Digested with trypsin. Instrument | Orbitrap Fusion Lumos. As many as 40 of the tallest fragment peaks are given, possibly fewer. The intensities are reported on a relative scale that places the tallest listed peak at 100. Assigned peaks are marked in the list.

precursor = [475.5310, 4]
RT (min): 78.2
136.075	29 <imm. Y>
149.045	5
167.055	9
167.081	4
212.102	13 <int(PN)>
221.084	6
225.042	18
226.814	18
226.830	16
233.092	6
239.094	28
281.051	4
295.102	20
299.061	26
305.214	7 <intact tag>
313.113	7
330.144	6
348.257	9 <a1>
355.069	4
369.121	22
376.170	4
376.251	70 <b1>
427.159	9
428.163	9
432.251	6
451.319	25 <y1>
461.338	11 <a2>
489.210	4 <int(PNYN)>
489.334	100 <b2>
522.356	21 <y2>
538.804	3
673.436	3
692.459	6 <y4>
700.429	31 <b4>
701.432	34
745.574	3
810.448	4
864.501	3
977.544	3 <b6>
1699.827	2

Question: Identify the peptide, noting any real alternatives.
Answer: [+304.2071]-AIPNYNVMGLAK[+304.2071]
How sure: 99%
Close rivals: nothing close

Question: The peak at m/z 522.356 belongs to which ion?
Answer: The m/z 522.356 peak is y2, meaning the last 2 residues (AK), charge 1+.

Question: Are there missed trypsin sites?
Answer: Zero missed sites.

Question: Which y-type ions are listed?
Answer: y1, y2 and y4.

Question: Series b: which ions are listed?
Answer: b1, b2, b4 and b6.